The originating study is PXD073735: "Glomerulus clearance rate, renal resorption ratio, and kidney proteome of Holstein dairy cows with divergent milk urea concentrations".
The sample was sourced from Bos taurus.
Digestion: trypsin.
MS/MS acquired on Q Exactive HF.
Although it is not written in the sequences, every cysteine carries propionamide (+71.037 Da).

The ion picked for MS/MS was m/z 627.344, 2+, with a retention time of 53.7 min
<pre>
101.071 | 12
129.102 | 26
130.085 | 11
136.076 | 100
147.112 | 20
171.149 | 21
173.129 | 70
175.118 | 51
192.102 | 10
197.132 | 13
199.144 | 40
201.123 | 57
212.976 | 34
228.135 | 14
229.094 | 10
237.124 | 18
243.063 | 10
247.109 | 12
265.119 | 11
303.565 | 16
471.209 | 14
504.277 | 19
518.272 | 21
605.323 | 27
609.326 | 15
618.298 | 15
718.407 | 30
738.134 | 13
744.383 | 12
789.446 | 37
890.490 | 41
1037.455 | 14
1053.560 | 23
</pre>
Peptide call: SLYTALTTQQK
Confidence in the match: 99%
Modifications: none
Molecular formula: C55H92N14O19
Explained intensity: 64%
Measured neutral mass: 1252.673 Da
Peptide ends: one end was not made by the enzyme
Residues whose order the peaks leave open: S1-L2, T8-Q10
Fragment annotation: {"101.071": "Q immonium", "129.102": "y1-H2O", "130.085": "y1-NH3", "136.076": "Y immonium", "147.112": "y1", "173.129": "a2", "201.123": "b2", "237.124": "YT-CO internal", "247.109": "YT-H2O internal", "265.119": "YT internal", "504.277": "y4", "518.272": "y9-H2O++", "605.323": "y5", "718.407": "y6", "789.446": "y7", "890.490": "y8", "1053.560": "y9"}